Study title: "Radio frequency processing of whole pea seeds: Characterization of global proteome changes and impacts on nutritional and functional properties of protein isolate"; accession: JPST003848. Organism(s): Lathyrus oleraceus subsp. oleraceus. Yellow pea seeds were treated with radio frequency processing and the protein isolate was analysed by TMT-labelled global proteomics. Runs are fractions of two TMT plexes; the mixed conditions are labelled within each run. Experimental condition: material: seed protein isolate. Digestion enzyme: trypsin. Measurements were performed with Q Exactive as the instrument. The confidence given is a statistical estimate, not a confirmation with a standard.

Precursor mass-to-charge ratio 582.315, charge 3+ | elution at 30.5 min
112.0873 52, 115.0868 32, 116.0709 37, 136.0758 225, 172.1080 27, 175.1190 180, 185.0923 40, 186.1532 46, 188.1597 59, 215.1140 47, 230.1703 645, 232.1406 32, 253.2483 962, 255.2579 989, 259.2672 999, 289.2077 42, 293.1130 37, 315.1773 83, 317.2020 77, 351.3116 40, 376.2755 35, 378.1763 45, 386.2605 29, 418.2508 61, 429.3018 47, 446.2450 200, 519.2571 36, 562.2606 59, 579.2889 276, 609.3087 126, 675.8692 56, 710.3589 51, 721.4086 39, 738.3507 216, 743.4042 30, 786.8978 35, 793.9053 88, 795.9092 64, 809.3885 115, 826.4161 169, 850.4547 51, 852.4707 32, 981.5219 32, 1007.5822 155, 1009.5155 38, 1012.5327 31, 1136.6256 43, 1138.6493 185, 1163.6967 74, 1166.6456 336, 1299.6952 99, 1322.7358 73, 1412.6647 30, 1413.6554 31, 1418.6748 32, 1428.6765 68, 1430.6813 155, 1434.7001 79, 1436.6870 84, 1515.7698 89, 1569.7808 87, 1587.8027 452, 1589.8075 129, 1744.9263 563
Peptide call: [+229.1629]-SEYEAK[+229.1629]PSYGR
Probability correct: 0.99
Could also be: none
PTMs: a TMT 6/10/11-plex tag on the N-terminus and a TMT 6/10/11-plex tag on K6; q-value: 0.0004; Neutral mass: 1743.923 Da
Marked peaks: 112.0873 [imm R-NH3]; 136.0758 [imm Y]; 175.1190 [y1]; 215.1140 [y2-NH3]; 230.1703 [intact tag]; 232.1406 [y2]; 289.2077 [a1]; 317.2020 [b1]; 378.1763 [y3-NH3]; 418.2508 [a2]; 446.2450 [b2]; 562.2606 [y5-NH3]; 579.2889 [y5]; 609.3087 [b3]; 675.8692 [b8²⁺]; 710.3589 [a4]; 721.4086 [int. YEAK[+229.1629]]; 738.3507 [b4]; 809.3885 [b5]; 1007.5822 [y7]; 1136.6256 [y8]; 1138.6493 [a6]; 1166.6456 [b6]; 1299.6952 [y9]; 1744.9263 [prec]